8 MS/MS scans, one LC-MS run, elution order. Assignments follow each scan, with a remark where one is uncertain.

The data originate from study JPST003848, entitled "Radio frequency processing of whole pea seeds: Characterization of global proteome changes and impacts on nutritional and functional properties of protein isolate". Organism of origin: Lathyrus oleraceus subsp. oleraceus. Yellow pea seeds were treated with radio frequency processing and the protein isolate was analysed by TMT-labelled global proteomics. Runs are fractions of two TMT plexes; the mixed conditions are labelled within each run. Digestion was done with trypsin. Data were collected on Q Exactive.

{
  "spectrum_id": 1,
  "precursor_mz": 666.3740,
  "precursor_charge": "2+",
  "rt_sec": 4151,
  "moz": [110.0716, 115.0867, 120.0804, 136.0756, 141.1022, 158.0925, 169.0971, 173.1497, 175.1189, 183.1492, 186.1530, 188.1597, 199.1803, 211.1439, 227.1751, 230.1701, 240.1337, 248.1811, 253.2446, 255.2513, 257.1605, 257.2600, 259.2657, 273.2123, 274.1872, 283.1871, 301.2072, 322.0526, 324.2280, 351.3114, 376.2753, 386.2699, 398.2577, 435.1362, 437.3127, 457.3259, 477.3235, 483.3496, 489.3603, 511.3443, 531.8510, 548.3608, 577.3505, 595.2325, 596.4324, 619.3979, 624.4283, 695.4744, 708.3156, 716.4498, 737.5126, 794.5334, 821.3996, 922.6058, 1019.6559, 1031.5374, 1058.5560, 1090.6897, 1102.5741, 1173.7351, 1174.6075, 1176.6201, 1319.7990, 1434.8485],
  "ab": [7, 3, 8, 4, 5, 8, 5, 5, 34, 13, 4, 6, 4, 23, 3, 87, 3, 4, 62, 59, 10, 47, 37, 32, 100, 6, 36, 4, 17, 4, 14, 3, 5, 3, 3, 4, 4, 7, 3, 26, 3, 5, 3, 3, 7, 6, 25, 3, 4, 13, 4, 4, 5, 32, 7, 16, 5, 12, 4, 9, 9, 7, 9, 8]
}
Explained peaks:
y1 +R 175.1189
y2 +V 274.1872
y5 +GC[+45.9877]D 595.2325
y6 +L 708.3156
y7 +L 821.3996
y9 +PL 1031.5374
b1 +[+229.1629]-A 301.2072
b2 +P 398.2577
b3 +L 511.3443
b4 +L 624.4283
b5 +L 737.5126
b6 +G 794.5334
b8 +C[+45.9877]D 1058.5560
y1-NH3 158.0925
y2-NH3 257.1605
a1 273.2123
a3 483.3496
a4 596.4324
internal GC[+45.9877]D 322.0526
internal PLL 324.2280
internal LGC[+45.9877]D 435.1362
internal PLLL 437.3127
cleaved tag 230.1701
Candidates:
1) [+229.1629]-APLLLGC[+45.9877]DVR (confidence 0.75)
2) [+229.1629]-APLLIGC[+45.9877]DVR (confidence 0.15)
The sequence fits with Ile and with Leu.
Measured neutral mass: 1330.733 Da

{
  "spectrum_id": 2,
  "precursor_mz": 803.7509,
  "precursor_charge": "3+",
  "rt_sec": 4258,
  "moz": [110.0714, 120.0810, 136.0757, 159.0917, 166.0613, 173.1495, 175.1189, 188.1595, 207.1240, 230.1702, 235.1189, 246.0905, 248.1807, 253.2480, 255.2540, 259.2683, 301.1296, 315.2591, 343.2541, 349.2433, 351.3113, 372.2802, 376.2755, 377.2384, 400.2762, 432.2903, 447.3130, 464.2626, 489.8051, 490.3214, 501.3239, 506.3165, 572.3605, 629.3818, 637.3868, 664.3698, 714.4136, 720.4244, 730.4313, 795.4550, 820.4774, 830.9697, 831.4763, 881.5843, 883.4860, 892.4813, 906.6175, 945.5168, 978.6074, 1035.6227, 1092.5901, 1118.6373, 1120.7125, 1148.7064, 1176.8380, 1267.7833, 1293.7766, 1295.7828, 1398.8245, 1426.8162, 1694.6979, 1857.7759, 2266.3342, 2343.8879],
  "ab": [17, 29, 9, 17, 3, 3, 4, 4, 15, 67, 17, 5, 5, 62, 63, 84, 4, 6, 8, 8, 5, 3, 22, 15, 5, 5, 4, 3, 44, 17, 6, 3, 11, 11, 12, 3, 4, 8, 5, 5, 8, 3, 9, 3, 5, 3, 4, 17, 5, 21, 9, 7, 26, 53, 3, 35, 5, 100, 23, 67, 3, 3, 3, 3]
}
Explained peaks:
y1 +K(tmt) 376.2755
y2 +N 490.3214
y3 +F 637.3868
b2 +(tmt)-GI 400.2762
b3 +T 501.3239
b4 +A 572.3605
b5 +G 629.3818
b6 +T 730.4313
b7 +T 831.4763
b8 +N 945.5168
b9 +F 1092.5901
y4-CH4SO 720.4244
y5-CH4SO 883.4860
a2 372.2802
immonium F 120.0810
immonium Y 136.0757
cleaved tag 230.1702
Candidates:
1) (tmt)-GITAGTTNFLQEYM(ox)FNK(tmt) (confidence 0.90)
Mods: a TMT 6/10/11-plex tag on the N-terminus, oxidation on M14 and a TMT 6/10/11-plex tag on K17; Molecular formula: C103[13C]8H171N23[15N]2O32S; Error: -5.9 ppm; Share of listed intensity explained: 24%; Source protein: Mitochondrial glycoprotein (KIW84_034391, A0A9D4XZC5); Residues: 218-234; Organism: Pisum sativum; Measured neutral mass: 2408.231 Da

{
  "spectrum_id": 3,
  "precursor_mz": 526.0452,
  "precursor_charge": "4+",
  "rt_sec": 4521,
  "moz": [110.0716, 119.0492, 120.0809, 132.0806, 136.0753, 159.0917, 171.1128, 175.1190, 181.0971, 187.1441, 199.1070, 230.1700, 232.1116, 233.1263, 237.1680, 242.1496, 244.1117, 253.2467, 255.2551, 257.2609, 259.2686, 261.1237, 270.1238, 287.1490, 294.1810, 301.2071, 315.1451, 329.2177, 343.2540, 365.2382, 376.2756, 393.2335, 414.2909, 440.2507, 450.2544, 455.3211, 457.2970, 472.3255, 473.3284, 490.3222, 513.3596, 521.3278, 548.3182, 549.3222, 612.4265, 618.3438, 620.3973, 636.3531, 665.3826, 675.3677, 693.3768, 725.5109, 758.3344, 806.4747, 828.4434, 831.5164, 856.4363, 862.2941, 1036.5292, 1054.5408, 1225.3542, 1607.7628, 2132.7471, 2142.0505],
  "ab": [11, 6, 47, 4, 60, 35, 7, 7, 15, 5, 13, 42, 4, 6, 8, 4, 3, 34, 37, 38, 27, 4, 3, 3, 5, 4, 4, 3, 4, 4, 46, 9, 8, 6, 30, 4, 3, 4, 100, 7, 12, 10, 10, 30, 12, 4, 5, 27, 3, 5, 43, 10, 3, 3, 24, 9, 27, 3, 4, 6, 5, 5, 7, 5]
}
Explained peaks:
y1 +K(tmt) 376.2756
y2 +P 473.3284
y2(2+) 237.1680
y3 +F 620.3973
y4 +W 806.4747
b1 +(tmt)-Y 393.2335
b2 +G 450.2544
b3 +V 549.3222
b4 +S 636.3531
b5 +G 693.3768
b6 +Y 856.4363
b8 +PT 1054.5408
y2-H2O 455.3211
b4-H2O 618.3438
b5-H2O 675.3677
b8-H2O 1036.5292
a1 365.2382
a3 521.3278
a5 665.3826
a6 828.4434
internal PT-CO 171.1128
internal PT-H2O 181.0971
internal PT 199.1070
internal YP-CO 233.1263
internal IQ 242.1496
internal YP 261.1237
internal QW-CO 287.1490
internal QW 315.1451
internal PTIQ 440.2507
immonium F 120.0809
immonium Y 136.0753
immonium W 159.0917
cleaved tag 230.1700
Candidates:
1) (tmt)-YGVSGYPTIQWFPK(tmt) (confidence 0.99)
Mods: a TMT 6/10/11-plex tag on the N-terminus and a TMT 6/10/11-plex tag on K14; Molecular formula: C97[13C]8H151N19[15N]2O24; Error: +3.2 ppm; Share of listed intensity explained: 68%; Source protein: protein disulfide-isomerase (KIW84_064444, A0A9D4WBQ9); Residues: 96-109; Organism: Pisum sativum; Measured neutral mass: 2100.152 Da

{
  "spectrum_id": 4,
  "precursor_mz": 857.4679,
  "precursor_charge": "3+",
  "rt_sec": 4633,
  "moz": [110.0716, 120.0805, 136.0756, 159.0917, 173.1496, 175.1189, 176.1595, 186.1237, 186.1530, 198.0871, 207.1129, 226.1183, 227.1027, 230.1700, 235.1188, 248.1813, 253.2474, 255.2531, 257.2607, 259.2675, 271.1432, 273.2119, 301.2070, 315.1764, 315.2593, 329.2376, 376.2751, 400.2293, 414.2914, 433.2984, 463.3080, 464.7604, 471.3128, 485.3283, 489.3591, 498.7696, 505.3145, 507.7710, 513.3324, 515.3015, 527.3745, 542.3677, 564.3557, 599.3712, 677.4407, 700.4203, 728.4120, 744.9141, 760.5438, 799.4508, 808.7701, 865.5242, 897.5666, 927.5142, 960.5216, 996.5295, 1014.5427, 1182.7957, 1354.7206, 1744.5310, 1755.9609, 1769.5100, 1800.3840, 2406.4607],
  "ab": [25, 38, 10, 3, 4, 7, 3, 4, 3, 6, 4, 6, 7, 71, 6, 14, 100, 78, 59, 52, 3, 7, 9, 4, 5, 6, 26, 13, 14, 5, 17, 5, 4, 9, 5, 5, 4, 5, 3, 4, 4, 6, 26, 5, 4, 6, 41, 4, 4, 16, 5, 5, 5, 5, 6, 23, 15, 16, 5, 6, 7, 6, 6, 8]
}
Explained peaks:
y1 +K(tmt) 376.2751
y2 +S 463.3080
y3 +T 564.3557
y4 +I 677.4407
y6 +ST 865.5242
b1 +(tmt)-A 301.2070
b2 +I 414.2914
b3 +A 485.3283
b4 +N 599.3712
b5 +E 728.4120
b6 +A 799.4508
b8 +GA 927.5142
b9 +S 1014.5427
b9-H2O 996.5295
a1 273.2119
a5 700.4203
immonium F 120.0805
cleaved tag 230.1700
Candidates:
1) (tmt)-AIANEAGASFINVSMSTITSK(tmt) (confidence 0.99)
Mods: a TMT 6/10/11-plex tag on the N-terminus and a TMT 6/10/11-plex tag on K21; Molecular formula: C106[13C]8H190N26[15N]2O36S; Error: -0.3 ppm; Share of listed intensity explained: 38%; Measured neutral mass: 2569.382 Da

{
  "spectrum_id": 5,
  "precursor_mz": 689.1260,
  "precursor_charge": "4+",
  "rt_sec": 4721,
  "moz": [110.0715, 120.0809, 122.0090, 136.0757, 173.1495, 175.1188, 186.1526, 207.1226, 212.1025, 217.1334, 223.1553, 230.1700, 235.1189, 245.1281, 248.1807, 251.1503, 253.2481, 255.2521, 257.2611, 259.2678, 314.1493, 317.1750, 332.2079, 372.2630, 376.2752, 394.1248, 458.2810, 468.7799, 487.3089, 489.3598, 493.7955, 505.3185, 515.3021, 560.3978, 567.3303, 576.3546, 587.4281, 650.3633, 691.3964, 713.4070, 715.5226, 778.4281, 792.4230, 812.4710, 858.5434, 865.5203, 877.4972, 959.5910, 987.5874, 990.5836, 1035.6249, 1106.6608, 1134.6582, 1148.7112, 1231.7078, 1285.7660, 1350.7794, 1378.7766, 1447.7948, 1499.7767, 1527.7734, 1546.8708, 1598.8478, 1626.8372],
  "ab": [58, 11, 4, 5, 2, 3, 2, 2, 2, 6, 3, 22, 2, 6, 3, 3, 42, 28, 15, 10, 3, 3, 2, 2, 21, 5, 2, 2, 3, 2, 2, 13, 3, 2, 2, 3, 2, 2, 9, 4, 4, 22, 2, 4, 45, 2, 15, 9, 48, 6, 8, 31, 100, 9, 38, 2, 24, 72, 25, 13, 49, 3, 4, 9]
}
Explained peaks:
y1 +K[+229.1629] 376.2752
y2 +E 505.3185
y3 +W 691.3964
y4 +S 778.4281
y5 +V 877.4972
y6 +L 990.5836
b1 +[+229.1629]-K[+229.1629] 587.4281
b3(2+) +GV 372.2630
b4 +D 858.5434
b5 +E 987.5874
b6 +F 1134.6582
b7 +P 1231.7078
b8 +F 1378.7766
b9 +C[+45.9877] 1527.7734
b10 +V 1626.8372
y2-H2O 487.3089
a3 715.5226
a5 959.5910
a6 1106.6608
a8 1350.7794
a9 1499.7767
a10 1598.8478
internal FP-CO 217.1334
internal HL-CO 223.1553
internal FP 245.1281
internal HL 251.1503
internal PFC[+45.9877] 394.1248
immonium H 110.0715
immonium F 120.0809
cleaved tag 230.1700
Candidates:
1) [+229.1629]-K[+229.1629]GVDEFPFC[+45.9877]VHLVSWEK[+229.1629] (confidence 0.90)
Measured neutral mass: 2752.475 Da

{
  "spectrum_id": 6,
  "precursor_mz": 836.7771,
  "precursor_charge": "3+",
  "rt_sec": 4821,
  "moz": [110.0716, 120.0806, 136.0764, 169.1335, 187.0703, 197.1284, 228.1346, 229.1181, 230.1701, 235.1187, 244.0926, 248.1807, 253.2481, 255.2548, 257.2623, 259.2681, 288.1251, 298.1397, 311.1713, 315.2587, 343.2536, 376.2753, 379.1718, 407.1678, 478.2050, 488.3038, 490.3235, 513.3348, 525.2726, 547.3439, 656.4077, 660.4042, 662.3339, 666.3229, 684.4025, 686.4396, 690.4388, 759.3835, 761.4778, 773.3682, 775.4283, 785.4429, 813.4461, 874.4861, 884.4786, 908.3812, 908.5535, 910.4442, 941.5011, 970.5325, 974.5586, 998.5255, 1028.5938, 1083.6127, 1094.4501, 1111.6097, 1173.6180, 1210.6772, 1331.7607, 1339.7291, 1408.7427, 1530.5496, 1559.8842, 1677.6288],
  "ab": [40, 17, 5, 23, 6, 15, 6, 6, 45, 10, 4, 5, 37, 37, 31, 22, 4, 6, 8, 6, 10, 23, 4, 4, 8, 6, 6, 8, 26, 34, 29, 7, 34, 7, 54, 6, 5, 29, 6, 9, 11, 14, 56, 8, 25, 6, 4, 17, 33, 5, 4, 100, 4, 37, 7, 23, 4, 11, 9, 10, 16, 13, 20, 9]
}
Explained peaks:
y1 +K[+229.1629] 376.2753
y2 +H 513.3348
y3 +F 660.4042
y6 +SNI 974.5586
b4 662.3339
b5 +L 775.4283
b6 +V 874.4861
b9 +GQN 1173.6180
immonium H 110.0716
immonium F 120.0806
cleaved tag 230.1701
Candidates:
1) [+229.1629]-MVDSLVGQNLC[+45.9877]VSNIFHK[+229.1629] (confidence 0.90)
Source protein: Serpin domain-containing protein (KIW84_051541, A0A9D4WMC9); Residues: 310-327; Organism: Pisum sativum; Measured neutral mass: 2507.309 Da

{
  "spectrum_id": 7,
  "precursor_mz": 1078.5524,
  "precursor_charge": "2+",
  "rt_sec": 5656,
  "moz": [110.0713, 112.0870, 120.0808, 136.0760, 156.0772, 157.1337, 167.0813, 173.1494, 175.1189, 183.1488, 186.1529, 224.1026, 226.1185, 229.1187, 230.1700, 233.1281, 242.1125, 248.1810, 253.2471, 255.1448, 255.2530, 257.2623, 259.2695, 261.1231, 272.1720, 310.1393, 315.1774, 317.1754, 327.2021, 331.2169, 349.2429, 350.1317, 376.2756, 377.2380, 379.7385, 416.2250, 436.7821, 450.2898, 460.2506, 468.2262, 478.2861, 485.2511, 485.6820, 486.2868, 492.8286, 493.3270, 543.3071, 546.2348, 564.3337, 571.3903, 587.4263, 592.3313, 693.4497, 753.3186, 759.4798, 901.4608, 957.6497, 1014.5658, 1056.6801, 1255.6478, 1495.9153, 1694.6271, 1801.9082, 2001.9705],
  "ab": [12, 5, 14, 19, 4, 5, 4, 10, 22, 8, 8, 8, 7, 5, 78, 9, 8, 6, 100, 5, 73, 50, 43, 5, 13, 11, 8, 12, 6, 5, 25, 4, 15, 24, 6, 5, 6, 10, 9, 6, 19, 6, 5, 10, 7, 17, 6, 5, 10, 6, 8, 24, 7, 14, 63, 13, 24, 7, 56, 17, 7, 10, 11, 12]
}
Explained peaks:
y1 +R 175.1189
y3 +YF 485.2511
y9 1255.6478
b1 +(tmt)-F 377.2380
b2 +T 478.2861
b3 +N 592.3313
b6 +PPD 901.4608
y3-NH3 468.2262
a1 349.2429
a2 450.2898
a3 564.3337
internal PPD 310.1393
internal PPDWQE 753.3186
immonium R-NH3 112.0870
immonium F 120.0808
immonium Y 136.0760
cleaved tag 230.1700
Candidates:
1) (tmt)-FTNPPDWQEILTYFR (confidence 0.90)
Mods: a TMT 6/10/11-plex tag on the N-terminus; Molecular formula: C100[13C]4H147N22[15N]O27; Error: -1.8 ppm; Share of listed intensity explained: 31%; Measured neutral mass: 2155.090 Da

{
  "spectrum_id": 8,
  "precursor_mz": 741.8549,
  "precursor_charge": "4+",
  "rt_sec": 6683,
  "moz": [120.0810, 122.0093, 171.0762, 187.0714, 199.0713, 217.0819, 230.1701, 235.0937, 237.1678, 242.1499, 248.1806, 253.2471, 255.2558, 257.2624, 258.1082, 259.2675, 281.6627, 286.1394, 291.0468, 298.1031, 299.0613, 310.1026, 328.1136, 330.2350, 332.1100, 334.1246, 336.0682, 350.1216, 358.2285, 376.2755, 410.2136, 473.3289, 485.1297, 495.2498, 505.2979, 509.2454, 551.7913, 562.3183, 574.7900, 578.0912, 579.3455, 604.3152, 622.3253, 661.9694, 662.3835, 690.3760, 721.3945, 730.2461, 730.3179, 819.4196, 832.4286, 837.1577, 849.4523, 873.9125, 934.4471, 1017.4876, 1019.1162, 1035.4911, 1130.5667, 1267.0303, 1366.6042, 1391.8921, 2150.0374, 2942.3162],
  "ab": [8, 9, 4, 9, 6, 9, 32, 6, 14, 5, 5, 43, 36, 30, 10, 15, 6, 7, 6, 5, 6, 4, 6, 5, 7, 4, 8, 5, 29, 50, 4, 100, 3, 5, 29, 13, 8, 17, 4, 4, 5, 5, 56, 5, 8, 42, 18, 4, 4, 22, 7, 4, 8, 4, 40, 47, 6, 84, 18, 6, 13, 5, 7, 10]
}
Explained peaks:
y1 +K[+229.1629] 376.2755
y2 +P 473.3289
y2(2+) 237.1678
y3 +C[+45.9877] 622.3253
y4 +V 721.3945
y5 +Q 849.4523
b1 +[+229.1629]-Q 358.2285
b2 +F 505.2979
b3 +G 562.3183
b4 +Q 690.3760
b5 +E 819.4196
b6 +D 934.4471
b7 +T 1035.4911
y3-H2O 604.3152
y5-NH3 832.4286
b7-H2O 1017.4876
b8-H2O 1130.5667
b10-H2O 1366.6042
a1 330.2350
a4 662.3835
internal AD 187.0714
internal DT-H2O 199.0713
internal DT 217.0819
internal IQ 242.1499
internal QE 258.1082
internal VAD 286.1394
internal IC[+45.9877]S-H2O 332.1100
internal AC[+45.9877]I 334.1246
internal DAC[+45.9877] 336.0682
internal IC[+45.9877]S 350.1216
immonium F 120.0810
cleaved tag 230.1701
Candidates:
1) [+229.1629]-QFGQEDTIC[+45.9877]SLVADAC[+45.9877]IQVC[+45.9877]PK[+229.1629] (confidence 0.90)
Source protein: CCT-theta (KIW84_061193, A0A9D4W3Q5); Residues: 175-196; Organism: Pisum sativum; Measured neutral mass: 2963.390 Da